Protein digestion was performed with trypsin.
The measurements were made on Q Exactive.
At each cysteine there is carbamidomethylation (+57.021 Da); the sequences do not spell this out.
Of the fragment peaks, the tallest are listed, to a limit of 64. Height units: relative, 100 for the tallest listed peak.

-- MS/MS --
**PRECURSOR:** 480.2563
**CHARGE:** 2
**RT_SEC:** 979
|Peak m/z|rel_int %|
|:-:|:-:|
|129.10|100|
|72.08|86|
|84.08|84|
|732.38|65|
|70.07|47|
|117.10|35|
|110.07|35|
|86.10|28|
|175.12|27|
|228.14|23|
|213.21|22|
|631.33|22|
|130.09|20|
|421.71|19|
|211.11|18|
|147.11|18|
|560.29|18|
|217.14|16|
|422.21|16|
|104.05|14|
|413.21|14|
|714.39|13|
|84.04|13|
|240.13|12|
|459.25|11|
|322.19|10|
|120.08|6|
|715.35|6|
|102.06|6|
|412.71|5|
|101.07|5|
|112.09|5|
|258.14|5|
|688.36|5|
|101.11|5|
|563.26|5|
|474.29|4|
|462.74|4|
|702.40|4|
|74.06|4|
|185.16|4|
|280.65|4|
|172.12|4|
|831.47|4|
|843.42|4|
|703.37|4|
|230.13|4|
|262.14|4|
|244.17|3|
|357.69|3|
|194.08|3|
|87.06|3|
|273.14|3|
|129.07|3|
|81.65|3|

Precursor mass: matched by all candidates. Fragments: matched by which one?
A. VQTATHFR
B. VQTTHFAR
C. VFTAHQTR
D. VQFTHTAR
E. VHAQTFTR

The answer is A.

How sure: 0.99
Ions assigned:
imm V	72.08
imm T	74.06
imm Q-NH3	84.04
imm Q	101.07
imm H	110.07
imm R-NH3	112.09
imm F	120.08
y_1	175.12
b_2-NH3	211.11
b_2	228.14
y_4++	280.65
y_2	322.19
y_6-H2O++	357.69
y_7-H2O++	421.71
y_7-NH3++	422.21
y_3	459.25
y_4	560.29
y_5	631.33
y_6-NH3	715.35
y_6	732.38
y_7-NH3	843.42